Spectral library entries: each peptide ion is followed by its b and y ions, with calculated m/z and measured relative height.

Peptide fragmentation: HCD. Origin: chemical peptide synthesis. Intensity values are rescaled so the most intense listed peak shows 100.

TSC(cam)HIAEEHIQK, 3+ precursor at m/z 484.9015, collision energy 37
[147.113,62] <y1>
[189.087,38] <b2>
[243.592,3] <b4(2+)>
[263.161,32] <y4(2+)>
[275.171,59] <y2>
[300.134,2] <b5(2+)>
[327.682,8] <y5(2+)>
[335.652,2] <b6(2+)>
[349.118,5] <b3>
[388.255,60] <y3>
[392.203,3] <y6(2+)>
[427.722,16] <y7(2+)>
[464.695,3] <b8(2+)>
[484.264,8] <y8(2+)>
[486.177,59] <b4>
[525.314,52] <y4>
[533.225,30] <b9(2+)>
[552.793,46] <y9(2+)>
[589.767,2] <b10(2+)>
[599.261,33] <b5>
[632.809,13] <y10(2+)>
[654.357,29] <y5>
[670.298,20] <b6>
[676.325,17] <y11(2+)>
[783.400,28] <y6>
[799.340,18] <b7>
[854.437,100] <y7>
[928.383,29] <b8>
[967.521,46] <y8>
[1065.442,4] <b9>
[1104.580,8] <y9>

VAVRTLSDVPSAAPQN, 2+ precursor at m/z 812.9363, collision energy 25
[261.119,3] <y2>
[358.172,100] <y3>
[429.209,13] <y4>
[634.354,2] <b13(2+)>
[640.414,2] <b6>
[684.331,22] <y7>
[783.400,1] <y8>
[842.473,9] <b8>
[941.541,28] <b9>
[1125.626,3] <b11>
[1196.663,10] <b12>
[1267.700,59] <b13>

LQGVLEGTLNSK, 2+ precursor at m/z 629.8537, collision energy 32
[147.113,29] <y1>
[234.145,14] <y2>
[242.150,76] <b2>
[299.171,51] <b3>
[310.174,8] <y6(2+)>
[348.188,25] <y3>
[398.240,13] <b4>
[431.237,5] <y8(2+)>
[461.272,14] <y4>
[562.320,4] <y5>
[619.341,47] <y6>
[748.384,37] <y7>
[861.468,65] <y8>
[960.536,13] <y9>
[1017.557,100] <y10>
[1025.563,9] <b10>
[1145.616,4] <y11>

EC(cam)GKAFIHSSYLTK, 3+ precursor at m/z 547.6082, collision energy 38
[147.113,94] <y1>
[248.160,100] <y2>
[290.081,17] <b2>
[347.102,2] <b3>
[361.245,24] <y3>
[418.219,36] <y7(2+)>
[472.226,10] <b8(2+)>
[474.761,5] <y8(2+)>
[475.197,20] <b4>
[515.742,5] <b9(2+)>
[524.308,11] <y4>
[546.234,11] <b5>
[548.295,10] <y9(2+)>
[559.258,8] <b10(2+)>
[583.814,11] <y10(2+)>
[611.340,27] <y5>
[647.861,3] <y11(2+)>
[676.372,6] <y12(2+)>
[693.302,11] <b6>
[698.372,89] <y6>
[756.387,3] <y13(2+)>
[806.387,14] <b7>
[835.431,48] <y7>
[943.445,3] <b8>
[948.515,14] <y8>
[1095.583,9] <y9>
[1166.620,7] <y10>

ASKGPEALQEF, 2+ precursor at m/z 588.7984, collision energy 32
[159.076,6] <b2>
[166.086,100] <y1>
[287.171,5] <b3>
[295.129,11] <y2>
[321.166,7] <b7(2+)>
[344.193,6] <b4>
[377.708,8] <b8(2+)>
[423.187,6] <y3>
[441.738,5] <b9(2+)>
[506.259,5] <b10(2+)>
[536.271,1] <y4>
[553.280,1] <y10(2+)>
[570.288,21] <b6>
[641.325,62] <b7>
[754.409,37] <b8>
[882.468,24] <b9>
[1011.511,11] <b10>
[1018.520,5] <y9>

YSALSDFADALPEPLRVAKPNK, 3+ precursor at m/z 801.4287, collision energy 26
[147.113,8] <y1>
[251.103,17] <b2>
[261.156,4] <y2>
[322.140,30] <b3>
[358.208,26] <y3>
[435.224,13] <b4>
[511.827,4] <y9(2+)>
[557.341,2] <y5>
[624.875,38] <y11(2+)>
[637.283,4] <b6>
[681.417,13] <y12(2+)>
[716.935,21] <y13(2+)>
[774.449,30] <y14(2+)>
[784.351,6] <b7>
[809.967,40] <y15(2+)>
[883.502,34] <y16(2+)>
[941.015,36] <y17(2+)>
[984.531,100] <y18(2+)>
[1022.647,4] <y9>
[1041.073,32] <y19(2+)>
[1076.592,23] <y20(2+)>
[1120.108,15] <y21(2+)>
[1248.742,19] <y11>

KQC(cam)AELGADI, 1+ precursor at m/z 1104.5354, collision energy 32
[257.161,22] <b2>
[417.191,33] <b3>
[488.229,39] <b4>
[617.271,100] <b5>
[730.355,97] <b6>
[787.377,34] <b7>
[858.414,44] <b8>
[973.441,96] <b9>

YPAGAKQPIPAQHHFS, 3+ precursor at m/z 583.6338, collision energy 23
[106.050,1] <y1>
[253.118,2] <y2>
[261.123,7] <b2>
[332.160,4] <b3>
[358.690,2] <b7(2+)>
[390.177,2] <y3>
[407.216,22] <b8(2+)>
[412.196,35] <y7(2+)>
[460.219,2] <b5>
[463.758,100] <b9(2+)>
[512.285,2] <b10(2+)>
[517.264,3] <y9(2+)>
[527.236,3] <y4>
[547.803,1] <b11(2+)>
[588.314,4] <b6>
[645.341,1] <y11(2+)>
[655.295,2] <y5>
[680.362,2] <b13(2+)>
[680.860,3] <y12(2+)>
[709.370,6] <y13(2+)>
[716.373,6] <b7>
[726.332,2] <y6>
[744.889,17] <y14(2+)>
[748.891,4] <b14(2+)>
[793.415,6] <y15(2+)>
[823.385,99] <y7>
[926.509,9] <b9>
[1033.521,2] <y9>

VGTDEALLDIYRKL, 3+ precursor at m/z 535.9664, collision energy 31
[132.102,2] <y1>
[157.097,20] <b2>
[258.145,3] <b3>
[260.197,5] <y2>
[290.184,1] <y4(2+)>
[346.726,9] <y5(2+)>
[373.172,2] <b4>
[404.240,6] <y6(2+)>
[416.298,7] <y3>
[460.782,9] <y7(2+)>
[517.324,7] <y8(2+)>
[552.842,13] <y9(2+)>
[573.251,3] <b6>
[579.361,23] <y4>
[617.364,19] <y10(2+)>
[674.877,23] <y11(2+)>
[686.336,4] <b7>
[692.445,20] <y5>
[725.401,31] <y12(2+)>
[753.912,100] <y13(2+)>
[807.472,47] <y6>
[920.556,32] <y7>
[1033.641,13] <y8>
[1104.678,6] <y9>
[1233.720,1] <y10>
[1348.747,1] <y11>

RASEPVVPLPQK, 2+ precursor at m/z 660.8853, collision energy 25
[372.224,100] <y3>
[582.361,50] <y5>
[739.410,62] <b7>
[949.547,75] <b9>

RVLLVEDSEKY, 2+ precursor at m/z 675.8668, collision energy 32
[182.081,10] <y1>
[256.177,2] <b2>
[310.176,39] <y2>
[369.261,6] <b3>
[439.219,3] <y3>
[482.345,17] <b4>
[526.251,10] <y4>
[581.413,29] <b5>
[585.330,4] <b10(2+)>
[641.278,4] <y5>
[710.456,22] <b6>
[770.320,3] <y6>
[825.483,59] <b7>
[869.389,2] <y7>
[912.515,28] <b8>
[982.473,1] <y8>
[1041.557,100] <b9>
[1169.652,4] <b10>

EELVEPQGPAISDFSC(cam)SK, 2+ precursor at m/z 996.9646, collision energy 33
[147.113,4] <y1>
[234.145,7] <y2>
[259.092,96] <b2>
[372.177,83] <b3>
[394.175,19] <y3>
[471.245,21] <b4>
[481.208,16] <y4>
[556.258,4] <y10(2+)>
[600.288,8] <b5>
[628.276,28] <y5>
[648.798,4] <y12(2+)>
[697.324,55] <y13(2+)>
[743.303,14] <y6>
[761.846,2] <y14(2+)>
[830.335,73] <y7>
[882.420,2] <b8>
[943.419,20] <y8>
[979.473,2] <b9>
[1014.456,6] <y9>
[1111.509,42] <y10>
[1168.530,74] <y11>
[1296.589,4] <y12>
[1393.642,100] <y13>
[1522.684,9] <y14>
[1621.753,2] <y15>

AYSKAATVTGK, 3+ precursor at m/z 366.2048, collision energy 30
[147.113,46] <y1>
[202.629,4] <y4(2+)>
[204.134,55] <y2>
[235.108,10] <b2>
[305.182,100] <y3>
[388.237,18] <y8(2+)>
[404.250,24] <y4>
[431.753,25] <y9(2+)>
[450.235,5] <b4>
[505.298,20] <y5>
[513.285,11] <y10(2+)>
[521.272,6] <b5>
[576.335,30] <y6>
[592.309,5] <b6>
[647.372,96] <y7>
[693.357,7] <b7>
[775.467,10] <y8>
[862.499,5] <y9>